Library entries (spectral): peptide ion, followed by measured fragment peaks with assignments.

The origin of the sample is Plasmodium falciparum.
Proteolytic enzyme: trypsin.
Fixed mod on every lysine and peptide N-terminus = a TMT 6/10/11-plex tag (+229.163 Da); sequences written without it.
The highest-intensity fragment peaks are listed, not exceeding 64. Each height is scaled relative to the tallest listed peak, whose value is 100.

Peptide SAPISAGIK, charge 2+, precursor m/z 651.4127
110.071 → 3,
136.076 → 4,
158.136 → 2,
169.097 → 3 <internal AP>,
173.149 → 10,
175.156 → 6,
176.159 → 6,
183.149 → 10 <internal PI-CO>,
186.153 → 6,
188.159 → 7,
211.144 → 4 <internal PI>,
229.166 → 2,
230.170 → 100 <intact tag>,
248.180 → 10,
287.192 → 2,
289.207 → 18 <a1>,
298.175 → 4 <internal PIS>,
299.191 → 3,
317.202 → 76 <b1>,
342.233 → 3,
351.201 → 2,
358.228 → 3,
360.244 → 48 <a2>,
369.212 → 2 <internal APIS>,
370.228 → 10 <b2-H2O>,
376.275 → 61 <y1>,
388.239 → 92 <b2>,
426.234 → 5 <internal PISAG>,
457.297 → 2 <a3>,
457.796 → 3 <y7++>,
485.291 → 9 <b3>,
489.359 → 12 <y2>,
511.322 → 2,
546.380 → 41 <y3>,
570.380 → 14 <a4>,
598.375 → 24 <b4>,
617.417 → 26 <y4>,
636.407 → 5,
642.407 → 17 <precursor-H2O++>,
657.412 → 4 <a5>,
667.397 → 4 <b5-H2O>,
685.407 → 21 <b5>,
686.441 → 3 <y5-H2O>,
704.449 → 53 <y5>,
728.447 → 4 <a6>,
738.432 → 4 <b6-H2O>,
756.444 → 15 <b6>,
757.457 → 5,
760.466 → 3,
813.465 → 26 <b7>,
817.533 → 11 <y6>,
896.579 → 3 <y7-H2O>,
898.554 → 8 <a8>,
914.585 → 86 <y7>,
926.549 → 16 <b8>,
944.560 → 5,
985.623 → 21 <y8>,
1072.654 → 20,
1126.674 → 4,
1128.691 → 2,
1129.681 → 3,
1143.691 → 5,
1144.689 → 38,
1146.701 → 42
Est. probability: 0.99

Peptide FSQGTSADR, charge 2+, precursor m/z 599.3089
101.071 → 3 <imm(Q)>,
110.071 → 26,
112.087 → 11 <imm(R-NH3)>,
115.087 → 5,
116.071 → 10,
120.081 → 3 <imm(F)>,
136.076 → 12,
158.056 → 5,
158.092 → 17 <y1-NH3>,
173.149 → 3,
175.119 → 100 <y1>,
175.156 → 3,
176.160 → 4,
183.055 → 6,
185.071 → 9,
188.160 → 7,
190.111 → 14,
202.107 → 5,
230.170 → 61 <intact tag>,
246.155 → 6,
247.196 → 5,
248.180 → 20,
255.108 → 3,
273.119 → 14 <y2-NH3>,
274.103 → 3 <internal SAD>,
277.202 → 4,
291.222 → 4,
308.248 → 4,
311.169 → 3,
344.156 → 4 <y3-NH3>,
344.213 → 5,
349.243 → 14 <a1>,
366.697 → 4,
377.238 → 18 <b1>,
394.244 → 15,
410.214 → 5,
415.250 → 5,
431.188 → 3 <y4-NH3>,
438.298 → 7,
448.215 → 3 <y4>,
464.269 → 9 <b2>,
560.277 → 9,
567.281 → 3,
577.292 → 7,
584.300 → 3,
590.301 → 16 <precursor-H2O++>,
590.793 → 3 <precursor-NH3++>,
592.328 → 10 <b3>,
606.285 → 7 <y6>,
649.349 → 10 <b4>,
706.369 → 3,
722.402 → 4 <a5>,
734.340 → 4 <y7>,
744.421 → 4,
750.397 → 11 <b5>,
809.433 → 3 <a6>,
819.419 → 5 <b6-H2O>,
821.373 → 20 <y8>,
837.429 → 12 <b6>,
908.467 → 7 <b7>,
968.440 → 12,
1022.464 → 7,
1023.493 → 30 <b8>,
1040.476 → 48
Est. probability: 0.99

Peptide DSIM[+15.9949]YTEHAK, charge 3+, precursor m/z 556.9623
101.071 → 4,
102.055 → 9 <imm(E)>,
110.071 → 100 <imm(H)>,
119.049 → 4,
120.081 → 7,
136.075 → 57 <imm(Y)>,
141.066 → 4,
158.092 → 6,
175.119 → 15,
175.156 → 4,
183.055 → 3,
185.071 → 5,
186.087 → 3,
188.159 → 5,
209.103 → 7 <internal HA>,
216.125 → 2,
221.102 → 5,
230.170 → 56 <intact tag>,
246.155 → 8,
247.107 → 3,
247.196 → 5,
248.180 → 33,
249.098 → 5,
262.661 → 4,
273.175 → 3,
276.658 → 4,
292.188 → 3,
292.689 → 34 <y3++>,
320.173 → 5,
333.242 → 2,
344.213 → 5,
345.197 → 9 <b1>,
348.205 → 6 <y4-H2O++>,
357.210 → 5 <y4++>,
375.198 → 4,
376.275 → 43 <y1>,
382.213 → 5,
405.727 → 3,
415.249 → 4,
432.229 → 10 <b2>,
437.729 → 7,
446.309 → 2,
447.312 → 61 <y2>,
517.317 → 13 <a3>,
535.301 → 4,
535.627 → 14 <precursor-CH4SO+++>,
545.313 → 27 <b3>,
560.277 → 17,
584.370 → 25 <y3>,
628.349 → 20 <b4-CH4SO>,
659.345 → 4,
692.345 → 16 <b4>,
695.404 → 2 <y4-H2O>,
713.414 → 10 <y4>,
763.416 → 3,
791.412 → 8 <b5-CH4SO>,
814.461 → 4 <y5>,
855.406 → 4 <b5>,
874.447 → 2,
892.459 → 7 <b6-CH4SO>,
955.526 → 8,
1003.490 → 3,
1021.504 → 11 <b7-CH4SO>,
1085.492 → 5 <b7>
Est. probability: 0.99